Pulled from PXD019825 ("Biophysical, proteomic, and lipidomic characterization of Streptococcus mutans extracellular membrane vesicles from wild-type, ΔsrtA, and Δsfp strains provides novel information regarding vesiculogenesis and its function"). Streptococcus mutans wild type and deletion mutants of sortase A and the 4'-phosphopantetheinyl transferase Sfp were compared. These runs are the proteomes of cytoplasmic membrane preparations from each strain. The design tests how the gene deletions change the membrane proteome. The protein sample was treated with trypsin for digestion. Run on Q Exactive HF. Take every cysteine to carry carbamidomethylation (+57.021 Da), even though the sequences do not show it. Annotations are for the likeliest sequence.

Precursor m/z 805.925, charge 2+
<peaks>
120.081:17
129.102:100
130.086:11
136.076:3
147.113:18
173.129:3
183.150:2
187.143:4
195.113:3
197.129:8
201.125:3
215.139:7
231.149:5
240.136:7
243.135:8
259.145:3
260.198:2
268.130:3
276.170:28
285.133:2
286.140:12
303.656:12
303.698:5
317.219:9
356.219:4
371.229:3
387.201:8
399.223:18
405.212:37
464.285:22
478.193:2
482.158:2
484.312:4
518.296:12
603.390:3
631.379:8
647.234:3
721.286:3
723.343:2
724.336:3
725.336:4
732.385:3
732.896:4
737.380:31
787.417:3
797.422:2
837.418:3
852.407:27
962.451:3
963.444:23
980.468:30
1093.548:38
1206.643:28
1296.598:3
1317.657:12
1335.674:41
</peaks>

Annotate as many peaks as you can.
147.113  y1 +K
260.198  y2 +I
317.219  y3 +G
464.285  y4 +F
737.380  y7 +GSE
852.407  y8 +D
980.468  y9 +Q
1093.548  y10 +L
1206.643  y11 +L
1335.674  y12 +E
732.385  y13++ +K
276.170  b2 +FK
405.212  b3 +E
518.296  b4 +L
631.379  b5 +L
129.102  y1-H2O
130.086  y1-NH3
962.451  y9-H2O
963.444  y9-NH3
1317.657  y12-H2O
259.145  b2-NH3
387.201  b3-H2O
215.139  internal EL-CO
243.135  internal EL
356.219  internal ELL
371.229  internal KEL
484.312  internal KELL
120.081  immonium F

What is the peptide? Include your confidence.
FKELLQDGSEFGIK
Confidence: firm, 99%